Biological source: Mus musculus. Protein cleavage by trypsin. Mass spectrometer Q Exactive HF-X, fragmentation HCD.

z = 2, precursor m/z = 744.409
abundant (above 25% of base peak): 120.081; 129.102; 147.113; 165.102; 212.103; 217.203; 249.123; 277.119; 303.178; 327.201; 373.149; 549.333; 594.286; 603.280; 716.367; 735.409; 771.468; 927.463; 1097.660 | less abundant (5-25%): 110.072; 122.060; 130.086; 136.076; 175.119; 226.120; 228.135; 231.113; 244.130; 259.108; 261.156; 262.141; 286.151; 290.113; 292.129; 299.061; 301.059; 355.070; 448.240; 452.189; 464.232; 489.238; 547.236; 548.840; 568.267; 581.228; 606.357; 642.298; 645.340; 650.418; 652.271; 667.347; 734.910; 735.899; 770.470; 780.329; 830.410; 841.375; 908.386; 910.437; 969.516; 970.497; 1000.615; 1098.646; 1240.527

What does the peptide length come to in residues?
13 residues long.

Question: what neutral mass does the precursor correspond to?
With 1.00728 as the proton mass, (m/z − 1.00728) × 2 = 1486.803 Da.

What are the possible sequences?
EFNPTKPLLSVN(+0.98)K
Certainty: fairly confident, 95%

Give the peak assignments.
120.081 (imm. F), 129.102 (y1-18), 130.086 (y1-17), 147.113 (y1), 244.130 (y2-18), 249.123 (a2), 259.108 (b2-18), 262.141 (y2), 277.119 (b2), 327.201 (internal PTK), 373.149 (b3-18), 448.240 (y4), 549.333 (y10(2+)), 606.357 (y11(2+)), 735.409 (precursor-18(2+)), 735.899 (precursor-17(2+)), 771.468 (y7), 1000.615 (y9), 1097.660 (y10)

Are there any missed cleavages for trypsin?
None were missed.

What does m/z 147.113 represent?
The ion observed at m/z 147.113 is y1. It represents the last residue (K), charge 1+.

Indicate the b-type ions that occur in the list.
b2.